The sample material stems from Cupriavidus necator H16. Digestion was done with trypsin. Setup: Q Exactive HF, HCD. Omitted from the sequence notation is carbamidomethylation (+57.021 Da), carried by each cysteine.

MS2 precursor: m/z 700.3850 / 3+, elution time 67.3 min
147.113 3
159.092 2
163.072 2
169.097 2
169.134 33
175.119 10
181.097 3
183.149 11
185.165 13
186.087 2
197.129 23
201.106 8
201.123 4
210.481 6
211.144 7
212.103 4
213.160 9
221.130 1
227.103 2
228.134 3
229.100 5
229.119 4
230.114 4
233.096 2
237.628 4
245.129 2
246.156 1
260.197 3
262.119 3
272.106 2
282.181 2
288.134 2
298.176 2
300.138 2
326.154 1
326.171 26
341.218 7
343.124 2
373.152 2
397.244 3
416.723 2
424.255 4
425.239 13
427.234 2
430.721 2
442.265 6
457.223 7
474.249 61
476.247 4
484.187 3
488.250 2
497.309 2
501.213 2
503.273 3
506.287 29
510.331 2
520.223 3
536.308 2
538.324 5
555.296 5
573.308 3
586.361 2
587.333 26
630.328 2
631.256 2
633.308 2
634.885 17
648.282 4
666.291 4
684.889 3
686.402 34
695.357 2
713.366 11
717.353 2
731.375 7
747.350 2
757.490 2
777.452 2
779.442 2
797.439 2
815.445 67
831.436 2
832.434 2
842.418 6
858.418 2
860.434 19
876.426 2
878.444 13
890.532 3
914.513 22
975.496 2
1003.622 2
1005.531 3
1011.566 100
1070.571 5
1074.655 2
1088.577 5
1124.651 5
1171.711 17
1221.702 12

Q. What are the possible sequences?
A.
- LVQTMGTFPLPVEVIPMAR (confidence 99%)

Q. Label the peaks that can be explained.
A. 169.134: internal-PV-CO | 175.119: y1 | 183.149: internal-PL-CO | 185.165: a2 | 197.129: internal-PV | 201.106: internal-PM-CO | 201.123: internal-VE-CO | 211.144: internal-PL | 212.103: internal-QT-H2O | 213.160: b2 | 228.134: internal-VQ | 229.100: internal-PM | 229.119: internal-VE | 230.114: internal-QT | 233.096: internal-TM | 237.628: y4++ | 245.129: internal-FP | 246.156: y2 | 300.138: internal-PMA | 326.171: internal-PVE | 341.218: b3 | 424.255: b4-H2O | 425.239: b4-NH3 | 442.265: b4 | 457.223: y4-NH3 | 474.249: y4 | 506.287: y9++ | 536.308: internal-PLPVE | 538.324: internal-PVEVI | 555.296: b5-H2O | 573.308: b5 | 587.333: y5 | 630.328: b6 | 684.889: y12++ | 686.402: y6 | 713.366: b7-H2O | 731.375: b7 | 797.439: y7-H2O | 815.445: y7 | 860.434: b8-H2O | 878.444: b8 | 914.513: y8 | 975.496: b9 | 1011.566: y9 | 1070.571: b10-H2O | 1088.577: b10 | 1124.651: y10 | 1221.702: y11

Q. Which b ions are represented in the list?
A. b2, b3, b4, b5, b6, b7, b8, b9 and b10.

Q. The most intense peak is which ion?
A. The peak at m/z 1011.566 is y9: the last 9 residues (PVEVIPMAR), charge 1+.

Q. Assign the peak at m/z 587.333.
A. The signal at m/z 587.333 corresponds to y5, namely the last 5 residues (IPMAR), charge 1+.

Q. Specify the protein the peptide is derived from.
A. Ribose-5-phosphate isomerase A (rpiA, Q0K980), residues 126 to 144.